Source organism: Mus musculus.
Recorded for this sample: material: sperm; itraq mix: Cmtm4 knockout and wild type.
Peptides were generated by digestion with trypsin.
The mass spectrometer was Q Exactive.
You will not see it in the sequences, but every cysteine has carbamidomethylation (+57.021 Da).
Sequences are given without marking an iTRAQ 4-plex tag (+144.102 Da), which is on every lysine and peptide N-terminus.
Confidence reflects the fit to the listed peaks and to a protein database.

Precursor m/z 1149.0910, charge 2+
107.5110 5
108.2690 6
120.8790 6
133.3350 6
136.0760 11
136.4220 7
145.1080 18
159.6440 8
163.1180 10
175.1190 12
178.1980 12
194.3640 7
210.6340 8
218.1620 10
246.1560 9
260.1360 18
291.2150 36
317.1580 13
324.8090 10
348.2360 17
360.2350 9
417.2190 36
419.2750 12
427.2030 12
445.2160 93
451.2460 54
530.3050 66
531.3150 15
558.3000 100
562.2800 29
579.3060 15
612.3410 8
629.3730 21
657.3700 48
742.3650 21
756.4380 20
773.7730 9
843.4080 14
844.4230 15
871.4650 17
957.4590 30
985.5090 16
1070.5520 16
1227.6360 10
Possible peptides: {"N[+0.9840]GQLVVDNLEINTYQCK": 0.99}
Mods: deamidation on N1
Theoretical neutral mass: 2296.1613 Da
Precursor error: +2.7 ppm
Cleavages seen: 15 of 16
From protein: Glyceraldehyde-3-phosphate dehydrogenase, testis-specific (Gapdhs, Q64467)
Residues: 167-183
Taxon: Mus musculus
Matched peaks: 558.3000 (b4) | 445.2160 (b3) | 530.3050 (a4) | 451.2460 (y2) | 657.3700 (b5) | 291.2150 (y1) | 417.2190 (a3) | 957.4590 (y6) | 562.2800 (y3-NH3) | 742.3650 (y4) | 629.3730 (a5) | 756.4380 (b6) | 260.1360 (b1) | 145.1080 (cleaved tag) | 871.4650 (b7) | 985.5090 (b8) | 1070.5520 (y7) | 579.3060 (y3) | 843.4080 (y5) | 317.1580 (b2) | 427.2030 (b3-H2O) | 136.0760 (imm(Y)) | 1227.6360 (b10)